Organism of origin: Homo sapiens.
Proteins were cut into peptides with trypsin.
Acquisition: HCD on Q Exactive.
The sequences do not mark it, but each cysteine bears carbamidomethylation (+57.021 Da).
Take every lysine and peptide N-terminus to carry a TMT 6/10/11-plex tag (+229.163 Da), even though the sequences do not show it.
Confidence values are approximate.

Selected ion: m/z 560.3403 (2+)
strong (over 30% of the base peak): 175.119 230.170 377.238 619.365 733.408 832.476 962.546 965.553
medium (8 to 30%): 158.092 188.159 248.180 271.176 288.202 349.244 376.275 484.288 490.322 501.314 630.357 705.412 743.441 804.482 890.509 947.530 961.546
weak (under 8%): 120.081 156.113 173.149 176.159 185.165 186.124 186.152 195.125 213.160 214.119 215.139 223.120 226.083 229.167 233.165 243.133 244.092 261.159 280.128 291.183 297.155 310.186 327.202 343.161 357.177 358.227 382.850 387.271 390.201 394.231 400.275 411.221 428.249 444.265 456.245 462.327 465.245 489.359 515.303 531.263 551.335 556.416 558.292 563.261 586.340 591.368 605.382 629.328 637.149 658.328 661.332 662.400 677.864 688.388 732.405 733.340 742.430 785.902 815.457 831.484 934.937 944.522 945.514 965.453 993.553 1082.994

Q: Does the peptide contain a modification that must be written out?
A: No.

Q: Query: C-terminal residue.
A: R, that is, arginine.

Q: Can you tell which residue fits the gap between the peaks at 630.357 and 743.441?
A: It works out to 113.084, which fits leucine or isoleucine (L/I) (residue mass 113.084).

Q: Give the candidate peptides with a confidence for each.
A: FLENVIR [very strong]

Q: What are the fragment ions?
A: {"120.081": "imm F", "158.092": "y1-NH3", "175.119": "y1", "185.165": "internal-VI-CO", "186.124": "internal-NV-CO", "213.160": "internal-VI", "214.119": "internal-NV", "215.139": "internal-LE-CO", "226.083": "internal-EN-H2O", "230.170": "cleaved tag", "243.133": "internal-LE", "244.092": "internal-EN", "271.176": "y2-NH3", "288.202": "y2", "327.202": "internal-NVI", "343.161": "internal-ENV", "349.244": "a1", "357.177": "internal-LEN", "377.238": "b1", "387.271": "y3", "456.245": "internal-LENV", "462.327": "a2", "484.288": "y4-NH3", "490.322": "b2", "501.314": "y4", "551.335": "prec-H2O++", "591.368": "a3", "619.365": "b3", "630.357": "y5", "705.412": "a4", "733.408": "b4", "743.441": "y6", "804.482": "a5", "815.457": "b5-NH3", "832.476": "b5"}